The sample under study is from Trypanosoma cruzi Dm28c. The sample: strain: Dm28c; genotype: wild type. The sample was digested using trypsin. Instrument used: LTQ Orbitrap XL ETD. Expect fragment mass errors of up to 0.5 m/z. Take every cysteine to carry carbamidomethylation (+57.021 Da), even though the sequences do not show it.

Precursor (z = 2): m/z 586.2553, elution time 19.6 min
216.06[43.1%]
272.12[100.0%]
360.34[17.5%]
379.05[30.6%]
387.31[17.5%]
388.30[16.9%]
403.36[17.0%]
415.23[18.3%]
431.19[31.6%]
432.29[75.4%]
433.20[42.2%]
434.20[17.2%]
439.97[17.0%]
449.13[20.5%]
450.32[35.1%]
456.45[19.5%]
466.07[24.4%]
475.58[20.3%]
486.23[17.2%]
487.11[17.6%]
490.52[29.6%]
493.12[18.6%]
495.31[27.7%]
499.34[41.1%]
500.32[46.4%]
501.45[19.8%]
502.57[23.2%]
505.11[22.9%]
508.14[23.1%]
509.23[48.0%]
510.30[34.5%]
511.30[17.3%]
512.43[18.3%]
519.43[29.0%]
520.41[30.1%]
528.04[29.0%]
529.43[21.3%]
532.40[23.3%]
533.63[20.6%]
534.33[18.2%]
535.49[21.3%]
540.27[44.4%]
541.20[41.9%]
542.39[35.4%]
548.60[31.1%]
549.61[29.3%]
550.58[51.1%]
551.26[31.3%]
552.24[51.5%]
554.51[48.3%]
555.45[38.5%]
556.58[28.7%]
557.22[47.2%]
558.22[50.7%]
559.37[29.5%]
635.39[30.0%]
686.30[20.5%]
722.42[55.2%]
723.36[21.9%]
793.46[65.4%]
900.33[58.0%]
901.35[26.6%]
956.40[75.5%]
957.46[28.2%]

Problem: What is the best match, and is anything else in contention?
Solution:
1. SQYASTM[+15.9949]DPR	high

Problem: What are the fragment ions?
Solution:
* 272.12 = y2
* 387.31 = y3
* 534.33 = y4
* 635.39 = y5
* 722.42 = y6
* 793.46 = y7
* 956.40 = y8
* 216.06 = b2
* 379.05 = b3
* 450.32 = b4
* 900.33 = b8
* 723.36 = y6 isotope
* 901.35 = b8 isotope
* 957.46 = y8 isotope

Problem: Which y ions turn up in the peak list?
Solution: y2, y3, y4, y5, y6, y7 and y8.

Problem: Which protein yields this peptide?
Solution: Putative cytochrome c oxidase subunit V (C3747_126g102, A0A2V2WHI3), residues 47 to 56.

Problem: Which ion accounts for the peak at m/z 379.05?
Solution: It is b3 at m/z 379.05: the first 3 residues (SQY), charge 1+.

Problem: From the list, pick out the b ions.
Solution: b2, b3, b4 and b8.